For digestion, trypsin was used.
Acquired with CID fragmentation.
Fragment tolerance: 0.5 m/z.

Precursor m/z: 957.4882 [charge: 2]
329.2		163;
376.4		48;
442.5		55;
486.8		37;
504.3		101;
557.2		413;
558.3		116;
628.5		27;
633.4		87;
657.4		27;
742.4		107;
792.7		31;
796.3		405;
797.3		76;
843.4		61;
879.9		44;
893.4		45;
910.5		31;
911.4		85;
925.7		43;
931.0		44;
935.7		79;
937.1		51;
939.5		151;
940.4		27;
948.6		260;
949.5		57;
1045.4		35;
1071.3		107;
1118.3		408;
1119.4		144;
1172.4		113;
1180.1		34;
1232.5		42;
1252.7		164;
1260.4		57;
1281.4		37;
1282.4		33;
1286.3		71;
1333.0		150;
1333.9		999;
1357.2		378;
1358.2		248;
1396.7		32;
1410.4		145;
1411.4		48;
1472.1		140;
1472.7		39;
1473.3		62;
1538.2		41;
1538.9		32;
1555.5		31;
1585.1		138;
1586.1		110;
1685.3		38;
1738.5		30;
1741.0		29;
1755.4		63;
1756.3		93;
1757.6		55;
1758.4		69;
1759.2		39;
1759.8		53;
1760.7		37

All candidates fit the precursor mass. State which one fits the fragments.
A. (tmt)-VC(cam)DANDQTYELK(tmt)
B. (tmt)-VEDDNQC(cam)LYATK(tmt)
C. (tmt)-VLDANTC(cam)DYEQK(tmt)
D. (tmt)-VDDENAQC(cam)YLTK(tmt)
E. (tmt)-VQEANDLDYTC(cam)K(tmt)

Select C ((tmt)-VLDANTC(cam)DYEQK(tmt)). Count the b and y ions that match: 4 for A, 5 for B, 21 for C, 5 for D and 5 for E.

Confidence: secure
Interpreted peaks: y1 (376.4) | y2 (504.3) | y3 (633.4) | y4 (796.3) | y5 (911.4) | y6 (1071.3) | y7 (1172.4) | y8 (1286.3) | y9 (1357.2) | y10 (1472.7) | b1 (329.2) | b3 (557.2) | b4 (628.5) | b5 (742.4) | b6 (843.4) | b8 (1118.3) | b9 (1281.4) | b10 (1410.4) | y5-H2O (893.4) | precursor-H2O++ (948.6) | b3 isotope (558.3) | y4 isotope (797.3) | b8 isotope (1119.4) | b9 isotope (1282.4) | y9 isotope (1358.2) | b10 isotope (1411.4)